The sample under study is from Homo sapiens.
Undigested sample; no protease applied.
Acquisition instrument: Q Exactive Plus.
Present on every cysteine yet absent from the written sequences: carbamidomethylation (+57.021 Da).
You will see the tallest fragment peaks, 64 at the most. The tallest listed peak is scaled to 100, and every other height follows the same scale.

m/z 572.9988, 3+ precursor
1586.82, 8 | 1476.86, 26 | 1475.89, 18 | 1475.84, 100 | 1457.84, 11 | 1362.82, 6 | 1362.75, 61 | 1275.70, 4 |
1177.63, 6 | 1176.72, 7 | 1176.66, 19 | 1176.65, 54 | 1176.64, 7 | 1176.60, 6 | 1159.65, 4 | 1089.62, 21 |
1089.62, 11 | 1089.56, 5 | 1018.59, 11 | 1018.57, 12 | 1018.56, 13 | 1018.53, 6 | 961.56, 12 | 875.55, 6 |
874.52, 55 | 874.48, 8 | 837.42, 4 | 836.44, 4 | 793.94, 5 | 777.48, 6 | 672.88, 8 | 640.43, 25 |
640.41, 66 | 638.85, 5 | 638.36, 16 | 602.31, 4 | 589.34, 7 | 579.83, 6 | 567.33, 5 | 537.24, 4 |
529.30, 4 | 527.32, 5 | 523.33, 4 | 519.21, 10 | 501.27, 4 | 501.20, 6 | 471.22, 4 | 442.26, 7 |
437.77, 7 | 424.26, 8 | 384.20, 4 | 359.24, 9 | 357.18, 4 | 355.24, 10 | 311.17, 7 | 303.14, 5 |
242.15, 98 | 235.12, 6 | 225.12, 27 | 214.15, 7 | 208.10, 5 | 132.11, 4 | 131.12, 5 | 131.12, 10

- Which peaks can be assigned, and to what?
  359.24 is y3 +ARL | 640.41 is y6 +PAI | 777.48 is y7 +H | 874.52 is y8 +P | 437.77 is y8++ | 961.56 is y9 +S | 1018.57 is y10 +G | 1089.62 is y11 +A | 1176.65 is y12 +S | 1275.70 is y13 +V | 638.36 is y13++ | 1362.75 is y14 +S | 1475.84 is y15 +L | 242.15 is b2 +LQ | 355.24 is b3 +L | 442.26 is b4 +S | 501.27 is y10-NH3++ | 1159.65 is y12-NH3 | 579.83 is y12-H2O++ | 672.88 is y14-H2O++ | 1457.84 is y15-H2O | 1586.82 is y16-NH3 | 793.94 is y16-NH3++ | 225.12 is b2-NH3 | 424.26 is b4-H2O | 523.33 is b5-H2O | 214.15 is a2 | 567.33 is p-NH3+++ | 235.12 is int(PH) | 1476.86 is y15 isotope

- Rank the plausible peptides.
  LQLSVSAGSPHPAIARL
Confidence: 99%
Competing matches: none found

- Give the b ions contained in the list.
  b2, b3 and b4.

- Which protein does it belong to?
  Complement C4-A (C4A, P0C0L4), residues 444 to 460 (other genes whose proteins hold it: 1).

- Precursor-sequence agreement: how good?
  The expected m/z is 572.9967, making the error +3.7 ppm.